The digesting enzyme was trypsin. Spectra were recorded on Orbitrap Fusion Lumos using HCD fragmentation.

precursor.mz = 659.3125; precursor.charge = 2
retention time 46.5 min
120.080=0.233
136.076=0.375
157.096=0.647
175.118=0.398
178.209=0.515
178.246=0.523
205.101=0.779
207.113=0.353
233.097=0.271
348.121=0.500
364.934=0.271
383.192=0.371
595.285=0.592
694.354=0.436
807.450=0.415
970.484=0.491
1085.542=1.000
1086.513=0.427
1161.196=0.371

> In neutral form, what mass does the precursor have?
The expression (m/z − 1.00728) × 2 evaluates to 1316.610 Da.

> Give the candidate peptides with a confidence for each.
1. TMDYLVSFGER | near certain, 99%

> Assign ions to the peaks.
m/z 120.080: F immonium
m/z 136.076: Y immonium
m/z 175.118: y1
m/z 205.101: a2
m/z 233.097: b2
m/z 348.121: b3
m/z 595.285: y5
m/z 694.354: y6
m/z 807.450: y7
m/z 970.484: y8
m/z 1085.542: y9